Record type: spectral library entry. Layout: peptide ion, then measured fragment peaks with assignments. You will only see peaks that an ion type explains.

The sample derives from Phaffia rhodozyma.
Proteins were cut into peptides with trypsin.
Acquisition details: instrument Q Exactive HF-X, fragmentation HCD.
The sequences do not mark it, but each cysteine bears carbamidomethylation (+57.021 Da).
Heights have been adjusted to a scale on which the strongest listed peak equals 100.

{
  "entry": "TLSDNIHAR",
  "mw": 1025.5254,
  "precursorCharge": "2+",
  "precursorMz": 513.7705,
  "Mz": [110.072,175.119,187.144,215.139,246.156,343.163,383.214,406.702,463.246,496.296,610.341,725.367,812.401],
  "int": [29,13,100,19,7,9,11,10,6,5,14,12,77],
  "ion": ["H immonium","y1","a2","b2","y2","DNI internal","y3","y7²⁺","y8²⁺","y4","y5","y6","y7"]
}
Probability correct: 0.99

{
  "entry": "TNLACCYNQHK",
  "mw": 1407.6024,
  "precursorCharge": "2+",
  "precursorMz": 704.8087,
  "Mz": [110.071,129.102,147.113,199.071,216.098,228.134,266.161,284.172,329.182,400.220,505.201,526.272,540.722,597.262,689.337,849.365,992.365,1009.396,1080.433,1176.495,1193.521],
  "int": [6,8,9,6,100,5,6,11,33,5,13,10,14,6,7,19,12,49,42,5,11],
  "ion": ["H immonium","y1-H2O","y1","b2-NH3","b2","NL internal","y2-H2O","y2","b3","b4","y7²⁺","y4","y8²⁺","y9²⁺","y5","y6","y7-NH3","y7","y8","y9-NH3","y9"]
}
Probability correct: 0.99

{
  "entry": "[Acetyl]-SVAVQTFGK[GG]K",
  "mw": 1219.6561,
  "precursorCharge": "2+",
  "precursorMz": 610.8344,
  "Mz": [120.081,129.102,130.086,147.113,211.108,229.118,300.155,389.249,399.224,446.271,548.282,593.341,694.388,804.435,805.421,822.446,921.515,992.552],
  "int": [51,52,14,33,52,58,100,10,16,19,7,21,35,12,28,31,29,20],
  "ion": ["F immonium","y1-H2O","y1-NH3","y1","b2-H2O","b2","b3","y2","b4","y3","TFGK[GG] internal","y4","y5","y6-H2O","y6-NH3","y6","y7","y8"]
}
Probability correct: 0.99

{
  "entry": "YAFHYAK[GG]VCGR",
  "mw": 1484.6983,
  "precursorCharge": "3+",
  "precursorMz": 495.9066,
  "Mz": [110.072,120.081,136.076,158.092,175.119,207.113,232.140,235.108,257.140,273.134,285.134,301.129,356.171,392.171,448.196,491.239,519.235,552.772,626.306,661.824,682.297,733.377,753.333,804.413,967.477],
  "int": [26,13,100,4,22,31,8,13,6,6,21,6,12,32,6,29,6,24,11,13,5,11,5,19,27],
  "ion": ["H immonium","F immonium","Y immonium","y1-NH3","y1","a2","y2","b2","FH-CO internal","HY-CO internal","FH internal","HY internal","AFH internal","y3","FHY internal","y4","b4","y8²⁺","y9²⁺","y10²⁺","b5","y5","b6","y6","y7"]
}
Probability correct: 0.99

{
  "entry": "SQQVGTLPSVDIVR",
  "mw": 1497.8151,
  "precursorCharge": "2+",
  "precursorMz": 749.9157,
  "Mz": [175.119,216.098,327.130,344.156,387.271,443.224,633.365,785.452,898.537,999.586,1038.593,1056.604,1155.672,1266.703,1283.727],
  "int": [37,47,7,45,31,13,7,100,19,16,9,86,30,7,10],
  "ion": ["y1","b2","b3-NH3","b3","y3","b4","y12-H2O²⁺","y7","y8","y9","y10-H2O","y10","y11","y12-NH3","y12"]
}
Probability correct: 0.99